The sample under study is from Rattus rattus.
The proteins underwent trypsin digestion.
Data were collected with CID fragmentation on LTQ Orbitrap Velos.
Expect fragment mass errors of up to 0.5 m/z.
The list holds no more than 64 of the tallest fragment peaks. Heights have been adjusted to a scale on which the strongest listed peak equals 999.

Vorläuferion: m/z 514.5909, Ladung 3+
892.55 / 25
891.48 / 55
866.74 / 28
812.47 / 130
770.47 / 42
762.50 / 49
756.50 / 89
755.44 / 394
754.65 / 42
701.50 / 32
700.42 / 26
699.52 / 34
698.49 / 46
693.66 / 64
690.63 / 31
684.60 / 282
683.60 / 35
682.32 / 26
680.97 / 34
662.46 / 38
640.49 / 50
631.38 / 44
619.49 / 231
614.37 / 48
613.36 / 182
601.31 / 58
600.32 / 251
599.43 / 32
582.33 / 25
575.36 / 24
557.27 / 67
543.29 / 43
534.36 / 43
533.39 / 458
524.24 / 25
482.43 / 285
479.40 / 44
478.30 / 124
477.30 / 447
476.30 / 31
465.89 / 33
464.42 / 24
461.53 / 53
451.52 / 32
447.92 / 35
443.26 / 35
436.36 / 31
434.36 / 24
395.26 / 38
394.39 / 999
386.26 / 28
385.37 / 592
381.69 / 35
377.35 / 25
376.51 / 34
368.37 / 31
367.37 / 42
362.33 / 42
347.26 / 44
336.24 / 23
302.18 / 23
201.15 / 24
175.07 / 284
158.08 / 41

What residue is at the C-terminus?
Arginine (R).

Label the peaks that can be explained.
394.39 is y8(2+), 385.37 is y8-18(2+), 533.39 is y10(2+), 477.30 is b2, 755.44 is b4, 175.07 is y1, 684.60 is b11(2+), 600.32 is y6-17, 812.47 is b5, 478.30 is b2 iso1, 756.50 is b4 iso1, 601.31 is y6-17 iso1, 640.49 is b3, 347.26 is y3, 543.29 is y5-17, 362.33 is b1

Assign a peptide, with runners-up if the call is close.
[+304.2054]-GDYDGIGGRGDR [confident]